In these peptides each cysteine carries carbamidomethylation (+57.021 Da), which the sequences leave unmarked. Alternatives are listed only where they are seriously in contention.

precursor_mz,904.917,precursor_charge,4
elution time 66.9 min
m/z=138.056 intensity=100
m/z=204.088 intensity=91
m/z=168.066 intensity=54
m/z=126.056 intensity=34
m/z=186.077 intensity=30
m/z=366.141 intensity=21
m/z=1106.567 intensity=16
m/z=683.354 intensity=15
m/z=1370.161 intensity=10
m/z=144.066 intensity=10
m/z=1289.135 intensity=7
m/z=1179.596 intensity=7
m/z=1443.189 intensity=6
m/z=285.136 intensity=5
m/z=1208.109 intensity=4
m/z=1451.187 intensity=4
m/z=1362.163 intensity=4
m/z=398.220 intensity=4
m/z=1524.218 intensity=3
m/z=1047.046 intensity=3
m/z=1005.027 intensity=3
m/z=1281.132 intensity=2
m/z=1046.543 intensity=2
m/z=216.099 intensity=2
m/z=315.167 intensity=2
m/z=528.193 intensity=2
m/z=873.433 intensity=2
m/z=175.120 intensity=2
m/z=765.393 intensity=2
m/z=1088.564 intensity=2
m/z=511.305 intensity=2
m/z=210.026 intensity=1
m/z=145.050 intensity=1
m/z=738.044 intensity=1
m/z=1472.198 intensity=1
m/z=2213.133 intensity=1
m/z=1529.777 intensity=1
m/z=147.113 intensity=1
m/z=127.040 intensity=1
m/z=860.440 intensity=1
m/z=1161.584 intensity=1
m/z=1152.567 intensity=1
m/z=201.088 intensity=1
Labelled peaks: ox HexNAc fragment at 138.056, ox HexNAc fragment at 144.066, ox HexNAc-2H2O at 168.066, y1 at 175.120, ox HexNAc-H2O at 186.077, ox HexNAc at 204.088, b2 at 285.136, ox HexHexNAc at 366.141, b3 at 398.220, b4 at 511.305, ox Hex2HexNAc at 528.193, b6 at 683.354, Y1^3+ at 738.044, Y0^2+ at 1005.027, Y1^2+ at 1106.567, Y1+Fuc^2+ at 1179.596, Y2^2+ at 1208.109, Y2+Fuc^2+ at 1281.132, Y3^2+ at 1289.135, Y4^2+ at 1370.161, Y5^2+ at 1451.187
Matches:
* FHLLGDPHTKN[Glycan:HexNAc4Hex4Fuc1]CTLSIR selected as M+1 0.90
Theoretical neutral mass: 3614.6180 Da
Intensity explained: 84%
Bond coverage: 5 of 16
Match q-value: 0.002
Source protein: Sialic acid-binding Ig-like lectin 9 (SIGLEC9, Q9Y336)
Location: 91-107
Taxon: Homo sapiens
Observed mass: 3615.639 Da (M+1 peak)
Order not fixed by the main ion series: F1-H2, G5-D6, P7-I16

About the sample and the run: The sample originates from Homo sapiens. Experimental condition: strain: A375 melanoma cell line; material: cells; extract: streptavidin enrichment of biotinylated proteins. Digested with trypsin. Fragment spectra were generated by HCD and measured on Q Exactive.